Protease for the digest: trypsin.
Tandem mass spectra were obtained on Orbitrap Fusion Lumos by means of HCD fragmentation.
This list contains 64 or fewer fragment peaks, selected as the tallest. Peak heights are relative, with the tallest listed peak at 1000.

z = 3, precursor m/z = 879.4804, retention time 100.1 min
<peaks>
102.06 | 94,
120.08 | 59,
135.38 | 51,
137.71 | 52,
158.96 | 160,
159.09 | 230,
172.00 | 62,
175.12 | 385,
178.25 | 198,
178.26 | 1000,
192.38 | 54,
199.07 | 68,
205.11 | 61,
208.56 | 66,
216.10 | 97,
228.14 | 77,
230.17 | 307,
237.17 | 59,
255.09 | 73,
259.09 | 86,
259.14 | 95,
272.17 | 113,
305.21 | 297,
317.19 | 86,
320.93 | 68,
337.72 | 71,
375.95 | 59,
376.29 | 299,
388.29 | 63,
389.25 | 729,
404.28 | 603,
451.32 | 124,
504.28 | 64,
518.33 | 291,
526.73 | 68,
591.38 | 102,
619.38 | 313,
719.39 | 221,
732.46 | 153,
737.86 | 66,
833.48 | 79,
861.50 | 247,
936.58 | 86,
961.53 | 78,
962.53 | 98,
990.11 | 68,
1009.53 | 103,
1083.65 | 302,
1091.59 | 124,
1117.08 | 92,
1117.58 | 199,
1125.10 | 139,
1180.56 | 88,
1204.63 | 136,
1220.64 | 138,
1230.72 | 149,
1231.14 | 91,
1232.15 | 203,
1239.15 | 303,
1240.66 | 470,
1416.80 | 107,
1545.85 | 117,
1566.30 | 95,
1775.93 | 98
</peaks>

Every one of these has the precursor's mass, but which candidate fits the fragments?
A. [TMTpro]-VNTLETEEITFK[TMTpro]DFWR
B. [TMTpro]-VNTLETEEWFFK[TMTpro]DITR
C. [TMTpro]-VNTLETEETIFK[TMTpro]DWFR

B, peptide [TMTpro]-VNTLETEEWFFK[TMTpro]DITR. Count the b and y ions that match: 14 for A, 18 for B and 14 for C.

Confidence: very high
Identified fragments: immonium E 102.06; immonium F 120.08; immonium W 159.09; y1 175.12; internal-NT 216.10; internal-EE 259.09; y2-NH3 259.14; whole tag 305.21; a1 376.29; y3 389.25; b1 404.28; y4 504.28; b2 518.33; a3 591.38; b3 619.38; b4 732.46; b5 861.50; y5 936.58; y13++ 1009.53; y6 1083.65; b7 1091.59; y15++ 1117.08; y15++ isotope 1117.58; b8 1220.64; y7 1230.72; y8 1416.80; y9 1545.85; y11 1775.93